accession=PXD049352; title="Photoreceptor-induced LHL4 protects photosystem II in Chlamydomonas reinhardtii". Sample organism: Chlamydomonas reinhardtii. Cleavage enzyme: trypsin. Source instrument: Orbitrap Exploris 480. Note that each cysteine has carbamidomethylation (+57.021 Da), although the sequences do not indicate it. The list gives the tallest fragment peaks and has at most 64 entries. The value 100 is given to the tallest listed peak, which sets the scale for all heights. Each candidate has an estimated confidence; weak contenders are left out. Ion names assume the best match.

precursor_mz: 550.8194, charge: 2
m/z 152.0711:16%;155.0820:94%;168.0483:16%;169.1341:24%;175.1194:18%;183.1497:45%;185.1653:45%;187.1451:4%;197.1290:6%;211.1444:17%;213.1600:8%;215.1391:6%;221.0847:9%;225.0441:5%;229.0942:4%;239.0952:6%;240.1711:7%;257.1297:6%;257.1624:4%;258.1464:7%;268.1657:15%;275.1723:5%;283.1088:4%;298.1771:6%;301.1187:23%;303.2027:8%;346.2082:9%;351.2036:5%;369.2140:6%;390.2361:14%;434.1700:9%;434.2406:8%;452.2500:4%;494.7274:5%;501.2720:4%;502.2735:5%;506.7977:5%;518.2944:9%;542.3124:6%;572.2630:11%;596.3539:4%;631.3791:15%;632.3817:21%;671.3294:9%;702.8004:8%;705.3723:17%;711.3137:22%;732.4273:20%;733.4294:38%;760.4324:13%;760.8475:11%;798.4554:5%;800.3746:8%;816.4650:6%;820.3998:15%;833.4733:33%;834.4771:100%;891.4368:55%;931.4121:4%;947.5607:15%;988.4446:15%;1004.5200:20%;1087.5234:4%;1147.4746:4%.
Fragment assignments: y3 +GVK at 303.2027; y4 +S at 390.2361; y5 +Q at 518.2944; y6 +L at 631.3791; y7 +T at 732.4273; y8 +T at 833.4733; b2 +[+26.0157]-AG at 155.0820; b3 +I at 268.1657; b4 +T at 369.2140; y5-NH3 at 501.2720; b4-H2O at 351.2036; b5-H2O at 452.2500; a3 at 240.1711; prec-NH3++ at 542.3124
Top candidate: [+26.0157]-AGITTLQSGVK
Estimated probability: 85%
Not ruled out: anything else - 15%
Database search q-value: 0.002 | Order taken from the database: A1-G2, G9-K11